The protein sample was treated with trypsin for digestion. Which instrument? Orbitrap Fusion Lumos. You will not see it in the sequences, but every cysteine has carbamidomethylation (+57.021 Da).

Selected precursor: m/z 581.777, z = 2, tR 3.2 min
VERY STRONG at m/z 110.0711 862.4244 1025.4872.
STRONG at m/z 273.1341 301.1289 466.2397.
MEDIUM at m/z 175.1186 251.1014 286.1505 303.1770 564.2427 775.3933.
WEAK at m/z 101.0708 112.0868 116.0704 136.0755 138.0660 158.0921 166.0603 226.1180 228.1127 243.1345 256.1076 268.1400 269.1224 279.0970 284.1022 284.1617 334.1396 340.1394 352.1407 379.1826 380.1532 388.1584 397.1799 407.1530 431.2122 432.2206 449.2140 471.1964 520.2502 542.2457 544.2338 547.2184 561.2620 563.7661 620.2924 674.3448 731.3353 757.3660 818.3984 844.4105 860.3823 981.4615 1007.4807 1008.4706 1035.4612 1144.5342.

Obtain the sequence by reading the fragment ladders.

The uncharged mass of the precursor at m/z 581.777 (2+) is 1161.539 Da.

The y series is read from the C-terminus and starts from water plus a proton (19.018):
y1 175.1186: +156.1008 = R
y2 303.1770: +128.0584 = Q
y3 432.2206: +129.0436 = E
y4 561.2620: +129.0414 = E
y5 674.3448: +113.0828 = L/I
y6 775.3933: +101.0485 = T
y7 862.4244: +87.0311 = S
y8 1025.4872: +163.0628 = Y
Going from the last y ion to the whole peptide (MH+): 137.06 = H

b ions read from the N-terminal end; the starting point is a proton (1.007):
b2 301.1289: +300.1216 = perhaps H + Y, or N + W (order unknown)
b3 388.1584: +87.0295 = S
b(n) 731.3353: +343.1769 = an unassigned stretch
b(n) 860.3823: +129.0470 = E
MH+ - H2O - last b ion: 284.15 = perhaps Q + R (order unknown)

The matched peptide is HYSTLEEQR, calculated mass 1161.541 Da. The mass differences alone cannot distinguish L from I.

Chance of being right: 0.99
Peak identities:
* 175.12 = y1
* 303.18 = y2
* 432.22 = y3
* 561.26 = y4
* 674.34 = y5
* 775.39 = y6
* 862.42 = y7
* 1025.49 = y8
* 301.13 = b2
* 388.16 = b3
* 731.34 = b6
* 860.38 = b7
* 158.09 = y1-NH3
* 286.15 = y2-NH3
* 544.23 = y4-NH3
* 844.41 = y7-H2O
* 1007.48 = y8-H2O
* 1008.47 = y8-NH3
* 471.20 = b4-H2O
* 273.13 = a2
* 243.13 = int LE
* 251.10 = int YS
* 431.21 = int STLE
* 101.07 = immonium Q
* 110.07 = immonium H
* 112.09 = immonium R-NH3
* 136.08 = immonium Y